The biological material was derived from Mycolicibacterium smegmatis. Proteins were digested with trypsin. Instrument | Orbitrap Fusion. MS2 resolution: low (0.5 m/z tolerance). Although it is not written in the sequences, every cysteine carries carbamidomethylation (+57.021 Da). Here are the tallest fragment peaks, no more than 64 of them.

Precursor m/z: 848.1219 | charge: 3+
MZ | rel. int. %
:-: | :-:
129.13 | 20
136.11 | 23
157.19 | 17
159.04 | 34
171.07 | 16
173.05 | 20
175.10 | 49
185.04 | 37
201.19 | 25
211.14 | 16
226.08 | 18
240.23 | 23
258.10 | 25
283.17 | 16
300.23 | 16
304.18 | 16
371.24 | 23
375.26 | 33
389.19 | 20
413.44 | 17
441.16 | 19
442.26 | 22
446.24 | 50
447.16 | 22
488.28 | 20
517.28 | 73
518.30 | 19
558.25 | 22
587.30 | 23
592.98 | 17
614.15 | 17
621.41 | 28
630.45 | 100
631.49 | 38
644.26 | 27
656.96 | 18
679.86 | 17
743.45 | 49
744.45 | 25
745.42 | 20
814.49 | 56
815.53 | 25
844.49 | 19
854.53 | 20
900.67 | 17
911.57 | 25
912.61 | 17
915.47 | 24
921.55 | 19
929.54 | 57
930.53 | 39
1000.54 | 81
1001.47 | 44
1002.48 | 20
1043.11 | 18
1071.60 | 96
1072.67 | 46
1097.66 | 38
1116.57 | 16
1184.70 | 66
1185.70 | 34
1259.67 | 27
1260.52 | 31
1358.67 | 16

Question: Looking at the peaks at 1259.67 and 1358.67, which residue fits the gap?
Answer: The spacing comes out at 99.00. That corresponds to valine (V), residue mass 99.07.

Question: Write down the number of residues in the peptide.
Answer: 25 residues long.

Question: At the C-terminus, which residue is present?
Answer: That is arginine (R).

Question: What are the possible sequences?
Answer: {"EKPQYVVAAESGVIAADALIAAAER": "high"}

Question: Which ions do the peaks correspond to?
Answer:
630.45,y(6) or b(12)^2+
1071.60,y(11)
1000.54,y(10)
517.28,y(5)
1184.70,y(12) or b(24)^2+
929.54,y(9)
814.49,y(8)
446.24,y(4)
175.10,y(1)
743.45,y(7)
1072.67,y(11) isotope
1001.47,y(10) isotope
930.53,y(9) isotope
1097.66,b(10)-H2O
375.26,y(3)
621.41,b(12)-H2O^2+
1259.67,b(12)
911.57,y(9)-H2O
815.53,y(8) isotope
258.10,b(2)
744.45,y(7) isotope
915.47,b(8)
240.23,b(2)-H2O
136.11,Y immonium
558.25,b(10)^2+
518.30,y(5) isotope
844.49,b(7)
157.19,y(1)-H2O
900.67,b(18)^2+
912.61,y(9)-H2O isotope
592.98,y(12)^2+
679.86,b(13)^2+
1358.67,b(13)
304.18,y(2)